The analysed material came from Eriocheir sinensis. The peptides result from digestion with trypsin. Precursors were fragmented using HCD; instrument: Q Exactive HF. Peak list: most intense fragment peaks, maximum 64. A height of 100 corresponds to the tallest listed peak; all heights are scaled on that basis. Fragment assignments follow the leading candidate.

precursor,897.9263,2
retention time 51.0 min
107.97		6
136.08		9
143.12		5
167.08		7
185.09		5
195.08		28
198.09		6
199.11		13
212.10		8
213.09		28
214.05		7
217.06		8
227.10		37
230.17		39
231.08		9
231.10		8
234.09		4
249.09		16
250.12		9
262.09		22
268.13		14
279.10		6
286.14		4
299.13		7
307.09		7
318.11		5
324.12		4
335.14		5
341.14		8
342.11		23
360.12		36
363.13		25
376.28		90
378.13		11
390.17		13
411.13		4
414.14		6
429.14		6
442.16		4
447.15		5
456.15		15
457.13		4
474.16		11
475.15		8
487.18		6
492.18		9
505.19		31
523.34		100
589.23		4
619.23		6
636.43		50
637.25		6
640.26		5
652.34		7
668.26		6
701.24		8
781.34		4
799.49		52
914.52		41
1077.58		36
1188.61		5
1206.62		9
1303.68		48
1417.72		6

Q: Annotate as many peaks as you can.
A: 376.28 = y1; 523.34 = y2; 636.43 = y3; 799.49 = y4; 914.52 = y5; 1077.58 = y6; 1206.62 = y7; 1303.68 = y8; 652.34 = y8^2+; 1417.72 = y9; 231.10 = b2; 378.13 = b3; 492.18 = b4; 589.23 = b5; 1188.61 = y7-18; 213.09 = b2-18; 360.12 = b3-18; 474.16 = b4-18; 475.15 = b4-17; 701.24 = b6-17; 199.11 = internal PE-28; 212.10 = internal NP; 227.10 = internal PE; 231.08 = internal TM(+15.99)-18; 234.09 = internal M(+15.99)N-28; 249.09 = internal TM(+15.99); 262.09 = internal M(+15.99)N; 279.10 = internal YD; 341.14 = internal NPE; 363.13 = internal TM(+15.99)N; 390.17 = internal PEY; 442.16 = internal YDY; 505.19 = internal PEYD; 668.26 = internal PEYDY; 781.34 = internal PEYDYL; 136.08 = Y immonium; 230.17 = intact tag

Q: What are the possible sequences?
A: (+42.01)-STM(+15.99)NPEYDYLFK(+229.16)
Probability: 99%
Not ruled out: n/a